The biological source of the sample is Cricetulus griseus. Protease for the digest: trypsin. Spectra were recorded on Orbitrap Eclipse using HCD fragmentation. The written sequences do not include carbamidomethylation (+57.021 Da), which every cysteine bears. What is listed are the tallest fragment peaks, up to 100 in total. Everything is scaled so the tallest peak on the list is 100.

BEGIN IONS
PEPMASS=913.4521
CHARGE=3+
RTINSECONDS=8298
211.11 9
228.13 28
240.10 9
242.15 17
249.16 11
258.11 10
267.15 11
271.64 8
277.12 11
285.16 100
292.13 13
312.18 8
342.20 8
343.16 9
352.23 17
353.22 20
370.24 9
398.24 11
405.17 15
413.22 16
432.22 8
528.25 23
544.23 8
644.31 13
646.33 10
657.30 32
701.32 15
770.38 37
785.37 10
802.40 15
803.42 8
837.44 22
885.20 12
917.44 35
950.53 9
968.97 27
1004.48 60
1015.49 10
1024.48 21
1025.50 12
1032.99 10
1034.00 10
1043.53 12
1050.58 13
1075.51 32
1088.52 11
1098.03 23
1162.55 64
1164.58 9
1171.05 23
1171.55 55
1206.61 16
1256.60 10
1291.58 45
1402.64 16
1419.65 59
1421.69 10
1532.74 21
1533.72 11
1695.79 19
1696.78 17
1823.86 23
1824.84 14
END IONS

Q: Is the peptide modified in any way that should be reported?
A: The answer is no.

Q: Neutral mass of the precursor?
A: First m/z − 1.00728, then × 3: 2737.334 Da.

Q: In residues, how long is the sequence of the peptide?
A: Residues: 24.

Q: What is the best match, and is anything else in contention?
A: INGIFEQLGAYIQESASFLEDTHR
Assignment confidence: 0.99

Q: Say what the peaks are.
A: 211.11 (b2-NH3) | 228.13 (b2) | 240.10 (EQ-H2O internal) | 242.15 (QL internal) | 258.11 (EQ internal) | 267.15 (b3-H2O) | 277.12 (FE internal) | 285.16 (b3) | 292.13 (GAY internal) | 312.18 (y2) | 370.24 (a4) | 398.24 (b4) | 405.17 (FEQ internal) | 413.22 (y3) | 432.22 (NGIF internal) | 528.25 (y4) | 657.30 (y5) | 701.32 (y12-H2O++) | 770.38 (y6) | 785.37 (b7-NH3) | 802.40 (b7) | 917.44 (y7) | 968.97 (y17++) | 1004.48 (y8) | 1024.48 (y18-NH3++) | 1032.99 (y18++) | 1075.51 (y9) | 1088.52 (y19-H2O++) | 1162.55 (y10) | 1171.05 (y20++) | 1171.55 (y20++ isotope) | 1206.61 (b11) | 1291.58 (y11) | 1402.64 (y12-NH3) | 1419.65 (y12) | 1532.74 (y13) | 1695.79 (y14) | 1823.86 (y16)

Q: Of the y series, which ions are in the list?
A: y2, y3, y4, y5, y6, y7, y8, y9, y10, y11, y12, y13, y14, y16, y17, y18 and y20.

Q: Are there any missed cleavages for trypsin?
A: No, none.